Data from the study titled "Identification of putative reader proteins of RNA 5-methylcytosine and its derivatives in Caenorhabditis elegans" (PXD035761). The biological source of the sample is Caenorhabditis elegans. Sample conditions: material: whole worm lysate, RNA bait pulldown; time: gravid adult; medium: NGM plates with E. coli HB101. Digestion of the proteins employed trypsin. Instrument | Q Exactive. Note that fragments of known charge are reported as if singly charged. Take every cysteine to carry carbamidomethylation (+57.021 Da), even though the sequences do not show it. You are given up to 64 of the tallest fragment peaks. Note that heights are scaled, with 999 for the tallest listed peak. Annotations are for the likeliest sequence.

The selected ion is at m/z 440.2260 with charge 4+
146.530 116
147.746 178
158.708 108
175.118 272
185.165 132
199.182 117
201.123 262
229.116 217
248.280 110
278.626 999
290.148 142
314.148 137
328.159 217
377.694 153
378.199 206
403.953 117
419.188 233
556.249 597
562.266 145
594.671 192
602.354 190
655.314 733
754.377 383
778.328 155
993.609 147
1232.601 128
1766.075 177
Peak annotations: y1+ +R at 175.118; y2+ +D at 290.148; y3+ +E at 419.188; y4+ +H at 556.249; y4++ at 278.626; y5+ +V at 655.314; y5++ at 328.159; y6+ +V at 754.377; y6++ at 377.694; b4+ at 562.266; b6+ +TD at 778.328; int DL-CO at 201.123; int DL at 229.116
Peptide matches:
  EREFTDLLVVHEDR, 0.99
Mods: none | Intensity explained: 69% | Bonds covered: 8 of 13 | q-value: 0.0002 | Source protein: Brix domain-containing protein F44G4.1 (F44G4.1, P54073) | Residues: 224-237 | Protein's organism: Caenorhabditis elegans | Stretches of unproven order: E1-F4, T5-D6